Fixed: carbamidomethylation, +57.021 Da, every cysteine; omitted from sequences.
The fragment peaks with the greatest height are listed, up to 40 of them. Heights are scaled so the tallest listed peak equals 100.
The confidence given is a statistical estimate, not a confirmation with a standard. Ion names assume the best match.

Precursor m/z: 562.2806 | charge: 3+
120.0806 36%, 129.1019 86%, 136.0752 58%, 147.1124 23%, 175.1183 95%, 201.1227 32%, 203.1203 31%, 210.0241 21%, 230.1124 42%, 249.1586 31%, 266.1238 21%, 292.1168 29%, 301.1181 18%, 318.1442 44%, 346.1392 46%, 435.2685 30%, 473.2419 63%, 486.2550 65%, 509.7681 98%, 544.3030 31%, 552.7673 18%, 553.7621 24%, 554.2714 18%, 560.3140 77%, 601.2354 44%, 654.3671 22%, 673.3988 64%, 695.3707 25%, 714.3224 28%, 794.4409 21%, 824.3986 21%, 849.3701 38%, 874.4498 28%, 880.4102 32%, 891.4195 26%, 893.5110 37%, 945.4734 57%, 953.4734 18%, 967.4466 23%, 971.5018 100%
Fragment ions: 175.1183 (y1 +R), 654.3671 (y5), 874.4498 (y7 +GY), 971.5018 (y8 +P), 486.2550 (y8²⁺), 266.1238 (b2 +HQ), 601.2354 (b5 +STM(ox)), 714.3224 (b6 +I), 292.1168 (b5-H2O²⁺), 318.1442 (internal-PGY), 136.0752 (Y immonium)
Assignment: HQSTM(ox)IPGYTHLQR
Match probability: 0.90
Molecular formula: C72H113N23O22S
Theoretical neutral mass: 1683.8151 Da
Precursor error: +2.9 ppm
Explained intensity: 33%
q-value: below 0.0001
Neutral mass: 1683.820 Da
Stretches of unproven order: H1-Q2, S3-M5, G8-Y9, T10-Q13

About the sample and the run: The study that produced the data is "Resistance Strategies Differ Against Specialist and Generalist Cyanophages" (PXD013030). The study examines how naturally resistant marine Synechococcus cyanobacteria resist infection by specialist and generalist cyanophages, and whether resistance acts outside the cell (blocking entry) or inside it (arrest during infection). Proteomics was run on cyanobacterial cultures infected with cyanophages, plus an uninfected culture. Conditions of this sample: organism: Synechococcus; treatment: cyanophage infection. The protease used was trypsin. Run on Q Exactive, fragmented with HCD.